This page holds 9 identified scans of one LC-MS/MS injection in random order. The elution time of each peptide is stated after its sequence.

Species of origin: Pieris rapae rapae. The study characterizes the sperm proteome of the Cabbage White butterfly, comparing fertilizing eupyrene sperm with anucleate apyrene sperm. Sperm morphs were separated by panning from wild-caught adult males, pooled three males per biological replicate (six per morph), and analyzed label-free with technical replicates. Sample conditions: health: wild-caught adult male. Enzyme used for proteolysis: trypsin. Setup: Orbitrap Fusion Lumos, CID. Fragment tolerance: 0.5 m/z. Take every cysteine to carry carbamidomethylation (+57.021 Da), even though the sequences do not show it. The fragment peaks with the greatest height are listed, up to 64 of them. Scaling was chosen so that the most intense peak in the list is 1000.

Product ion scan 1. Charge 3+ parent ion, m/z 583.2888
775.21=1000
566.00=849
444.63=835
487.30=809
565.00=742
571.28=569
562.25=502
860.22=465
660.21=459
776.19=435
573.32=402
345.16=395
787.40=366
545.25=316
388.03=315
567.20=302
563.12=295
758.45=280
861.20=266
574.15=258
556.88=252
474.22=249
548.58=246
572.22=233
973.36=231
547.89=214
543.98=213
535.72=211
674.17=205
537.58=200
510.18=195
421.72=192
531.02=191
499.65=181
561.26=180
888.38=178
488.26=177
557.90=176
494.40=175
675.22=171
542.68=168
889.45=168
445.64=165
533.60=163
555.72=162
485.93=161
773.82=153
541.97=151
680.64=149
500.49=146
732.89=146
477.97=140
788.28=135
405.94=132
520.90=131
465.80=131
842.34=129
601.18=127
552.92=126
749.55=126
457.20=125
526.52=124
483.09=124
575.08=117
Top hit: GLICETSVLDADEGIR
Estimated probability: 99%
Alternatives: none close
Fragment ions: y3 at 345.16, y8++ at 444.63, y4-NH3 at 457.20, y4 at 474.22, b9++ at 487.30, y9++ at 494.40, b11-H2O++ or y5-H2O at 571.28, b5 at 573.32, y6 at 660.21, b6 at 674.17, y13++ at 732.89, y7 at 775.21, y7 13C at 776.19, b15++ at 787.40, b8 at 860.22, b8 13C at 861.20, y8 at 888.38, b9 at 973.36
Retention time: 75.9 min

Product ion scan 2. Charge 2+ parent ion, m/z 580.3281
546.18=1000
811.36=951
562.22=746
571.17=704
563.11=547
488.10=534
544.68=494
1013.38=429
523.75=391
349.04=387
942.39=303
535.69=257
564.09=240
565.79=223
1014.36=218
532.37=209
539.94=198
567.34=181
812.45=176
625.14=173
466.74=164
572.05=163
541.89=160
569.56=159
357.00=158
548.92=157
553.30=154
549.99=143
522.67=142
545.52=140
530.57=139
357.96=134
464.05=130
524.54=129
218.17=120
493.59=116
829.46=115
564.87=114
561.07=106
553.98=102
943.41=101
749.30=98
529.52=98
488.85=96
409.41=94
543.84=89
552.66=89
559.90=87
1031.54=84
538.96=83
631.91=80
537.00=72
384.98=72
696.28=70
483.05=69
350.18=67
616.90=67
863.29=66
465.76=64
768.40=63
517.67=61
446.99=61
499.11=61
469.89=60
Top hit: LALIREDMAK
Estimated probability: 99%
Alternatives: none close
Fragment ions: y2 at 218.17, y3 at 349.04, y3 13C at 350.18, y4 at 464.05, y8++ at 488.10, y9++ at 523.75, b5 at 567.34, precursor-H2O++ at 571.17, b6 at 696.28, y6 at 749.30, b7 at 811.36, b7 13C at 812.45, b8 at 942.39, b8 13C at 943.41, b9 at 1013.38, b9 13C at 1014.36
Retention time: 52.1 min

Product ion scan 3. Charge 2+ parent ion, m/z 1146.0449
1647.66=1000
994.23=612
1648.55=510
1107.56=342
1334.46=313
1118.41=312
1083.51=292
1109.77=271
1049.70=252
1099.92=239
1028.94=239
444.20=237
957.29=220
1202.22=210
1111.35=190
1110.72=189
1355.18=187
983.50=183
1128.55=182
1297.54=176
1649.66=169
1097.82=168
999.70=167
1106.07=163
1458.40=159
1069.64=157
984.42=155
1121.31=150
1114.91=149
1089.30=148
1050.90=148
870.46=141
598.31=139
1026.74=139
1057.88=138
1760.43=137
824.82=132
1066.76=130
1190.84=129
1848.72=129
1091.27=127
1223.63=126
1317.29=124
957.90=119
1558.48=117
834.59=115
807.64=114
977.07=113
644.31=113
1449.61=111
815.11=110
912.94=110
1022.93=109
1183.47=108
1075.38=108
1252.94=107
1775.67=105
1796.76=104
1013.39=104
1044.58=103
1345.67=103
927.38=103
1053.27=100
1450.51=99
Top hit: WAEEQPTDNIICTTSTPLSK
Estimated probability: 99%
Alternatives: none close
Fragment ions: y4 at 444.20, b5 at 644.31, y8 at 834.59, b8 at 957.29, y9 at 994.23, b9-H2O at 1053.27, y10 at 1107.56, b11 at 1297.54, y12 at 1334.46, y13 at 1449.61, y13 13C at 1450.51, b13 at 1558.48, y15 at 1647.66, y15 13C at 1648.55, y16 at 1775.67
Retention time: 73.1 min

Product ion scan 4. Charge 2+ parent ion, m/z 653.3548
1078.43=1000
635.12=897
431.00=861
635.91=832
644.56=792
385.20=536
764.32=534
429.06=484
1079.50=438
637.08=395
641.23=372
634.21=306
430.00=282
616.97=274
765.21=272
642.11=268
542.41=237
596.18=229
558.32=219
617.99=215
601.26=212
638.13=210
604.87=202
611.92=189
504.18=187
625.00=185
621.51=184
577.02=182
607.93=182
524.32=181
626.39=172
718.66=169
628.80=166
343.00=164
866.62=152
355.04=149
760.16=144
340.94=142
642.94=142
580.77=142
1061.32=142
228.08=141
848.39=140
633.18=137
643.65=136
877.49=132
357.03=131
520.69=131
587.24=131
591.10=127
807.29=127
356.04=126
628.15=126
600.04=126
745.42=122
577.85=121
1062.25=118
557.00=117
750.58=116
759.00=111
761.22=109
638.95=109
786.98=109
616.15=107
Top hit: NINSLIFDIEK
Estimated probability: 98%
Alternatives: none close
Fragment ions: b2 at 228.08, b4 at 429.06, y4 at 504.18, precursor-H2O++ at 644.56, y6 at 764.32, y6 13C at 765.21, y7 at 877.49, y9 at 1078.43, y9 13C at 1079.50
Retention time: 85.6 min

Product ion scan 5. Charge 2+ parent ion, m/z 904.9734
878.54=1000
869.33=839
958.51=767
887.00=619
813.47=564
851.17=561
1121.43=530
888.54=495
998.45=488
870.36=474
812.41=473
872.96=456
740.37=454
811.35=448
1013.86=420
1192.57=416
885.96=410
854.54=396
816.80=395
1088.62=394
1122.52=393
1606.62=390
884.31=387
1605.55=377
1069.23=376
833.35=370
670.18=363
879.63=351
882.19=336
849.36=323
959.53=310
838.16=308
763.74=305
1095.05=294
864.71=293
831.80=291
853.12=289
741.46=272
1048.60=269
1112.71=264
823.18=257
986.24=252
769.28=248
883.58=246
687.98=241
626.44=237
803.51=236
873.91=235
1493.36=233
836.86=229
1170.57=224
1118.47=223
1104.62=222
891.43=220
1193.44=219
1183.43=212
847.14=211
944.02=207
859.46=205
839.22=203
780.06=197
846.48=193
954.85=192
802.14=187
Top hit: SDLTEAAYFANPVLLGK
Estimated probability: 99%
Alternatives: none close
Fragment ions: y6 at 626.44, b7-H2O at 670.18, b7 or y13-H2O++ at 687.98, y7 at 740.37, y7 13C at 741.46, y8 at 811.35, a8 at 823.18, b8 at 851.17, y9 at 958.51, y9 13C at 959.53, b9 at 998.45, b10 at 1069.23, y10 at 1121.43, y10 13C at 1122.52, b11 at 1183.43, y11 at 1192.57, y11 13C at 1193.44, b15 at 1605.55
Retention time: 91.0 min

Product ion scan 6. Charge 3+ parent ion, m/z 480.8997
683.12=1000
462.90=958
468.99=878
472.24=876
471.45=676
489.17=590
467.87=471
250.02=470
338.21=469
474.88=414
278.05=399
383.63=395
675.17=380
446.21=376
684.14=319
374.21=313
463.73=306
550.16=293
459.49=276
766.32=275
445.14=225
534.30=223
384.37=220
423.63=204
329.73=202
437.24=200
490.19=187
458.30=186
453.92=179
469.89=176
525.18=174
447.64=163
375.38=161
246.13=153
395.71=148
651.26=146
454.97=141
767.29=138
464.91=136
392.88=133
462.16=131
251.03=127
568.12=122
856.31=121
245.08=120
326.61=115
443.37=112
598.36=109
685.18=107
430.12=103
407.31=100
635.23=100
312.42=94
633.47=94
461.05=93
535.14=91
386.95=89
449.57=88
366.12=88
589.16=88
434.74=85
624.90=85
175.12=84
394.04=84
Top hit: LHDLATDWDQAR
Estimated probability: 99%
Alternatives: none close
Fragment ions: y1 at 175.12, y2 at 246.13, a3 or y5++ at 338.21, b3 at 366.12, y3 at 374.21, b7++ at 383.63, y6++ at 395.71, y7++ at 446.21, b8-H2O++ at 467.87, precursor-H2O+++ at 474.88, y4 at 489.17, y4 13C at 490.19, b9++ at 534.30, b5 at 550.16, b10++ at 598.36, b6 at 651.26, y5 at 675.17, b7 at 766.32, b7 13C at 767.29
Retention time: 56.8 min

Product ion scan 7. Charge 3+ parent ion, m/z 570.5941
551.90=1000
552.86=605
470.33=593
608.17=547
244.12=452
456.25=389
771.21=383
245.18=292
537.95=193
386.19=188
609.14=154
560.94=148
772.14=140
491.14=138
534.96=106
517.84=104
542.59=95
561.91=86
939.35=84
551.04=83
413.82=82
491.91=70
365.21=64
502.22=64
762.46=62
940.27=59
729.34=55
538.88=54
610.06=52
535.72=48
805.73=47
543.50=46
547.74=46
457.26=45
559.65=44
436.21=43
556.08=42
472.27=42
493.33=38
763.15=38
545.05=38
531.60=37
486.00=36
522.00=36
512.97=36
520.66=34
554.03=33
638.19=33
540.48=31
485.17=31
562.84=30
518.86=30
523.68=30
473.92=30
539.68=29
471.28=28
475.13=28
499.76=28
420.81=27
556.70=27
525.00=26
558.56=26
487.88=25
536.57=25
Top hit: VSERPCPLYGDTCR
Estimated probability: 99%
Alternatives: none close
Fragment ions: y6++ at 386.19, b7++ at 413.82, y3 at 436.21, b8++ at 470.33, b4 at 472.27, y8++ at 491.14, b9-H2O++ at 542.59, y4 at 551.04, b9++ at 551.90, y5 at 608.17, y5 13C at 609.14, b6 at 729.34, y12++ at 762.46, y6 at 771.21, y6 13C at 772.14, y13++ at 805.73, b8 at 939.35, b8 13C at 940.27
Retention time: 42.8 min

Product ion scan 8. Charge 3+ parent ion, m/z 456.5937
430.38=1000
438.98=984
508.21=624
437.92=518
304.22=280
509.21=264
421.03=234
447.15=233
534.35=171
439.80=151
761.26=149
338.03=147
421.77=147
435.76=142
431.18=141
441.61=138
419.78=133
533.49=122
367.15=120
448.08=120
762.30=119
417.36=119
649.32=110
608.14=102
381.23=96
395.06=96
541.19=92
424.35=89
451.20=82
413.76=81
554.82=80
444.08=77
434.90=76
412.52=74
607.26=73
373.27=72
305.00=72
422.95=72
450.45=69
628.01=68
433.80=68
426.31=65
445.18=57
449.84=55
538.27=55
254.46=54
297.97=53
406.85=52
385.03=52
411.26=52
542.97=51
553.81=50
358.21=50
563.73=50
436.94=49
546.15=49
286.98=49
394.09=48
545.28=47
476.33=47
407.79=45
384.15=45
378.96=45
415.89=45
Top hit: IFKSDGLVGLYR
Estimated probability: 98%
Alternatives: none close
Fragment ions: y5++ at 304.22, y2 at 338.03, b7++ at 381.23, b8-H2O++ at 421.77, b8++ at 430.38, y8++ at 447.15, y3 at 451.20, y4 at 508.21, y4 13C at 509.21, y5 at 607.26, b7 at 761.26
Retention time: 65.0 min

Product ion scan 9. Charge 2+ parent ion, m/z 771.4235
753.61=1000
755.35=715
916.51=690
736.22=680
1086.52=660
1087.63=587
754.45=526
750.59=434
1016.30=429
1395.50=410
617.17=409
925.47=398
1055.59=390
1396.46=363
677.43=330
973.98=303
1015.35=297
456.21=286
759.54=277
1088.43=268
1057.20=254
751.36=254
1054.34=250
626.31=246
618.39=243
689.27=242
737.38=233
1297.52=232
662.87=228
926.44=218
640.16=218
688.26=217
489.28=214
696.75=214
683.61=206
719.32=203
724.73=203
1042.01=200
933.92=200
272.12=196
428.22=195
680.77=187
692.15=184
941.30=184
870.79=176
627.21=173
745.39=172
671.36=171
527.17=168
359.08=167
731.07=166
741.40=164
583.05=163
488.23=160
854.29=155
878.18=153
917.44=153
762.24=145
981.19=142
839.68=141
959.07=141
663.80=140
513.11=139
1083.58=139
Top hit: AEAAIAVEVAEEIVK
Estimated probability: 99%
Alternatives: none close
Fragment ions: b3 at 272.12, y3 at 359.08, a5 at 428.22, b5 at 456.21, y4 at 488.23, b6 at 527.17, y5 at 617.17, b7 at 626.31, y13++ or y6-NH3 at 671.36, y6 at 688.26, y14++ at 736.22, b8 at 755.35, precursor-H2O++ at 762.24, b9 at 854.29, y8 at 916.51, y8 13C at 917.44, b10 at 925.47, b10 13C at 926.44, b11 at 1054.34, y10 at 1086.52
Retention time: 92.9 min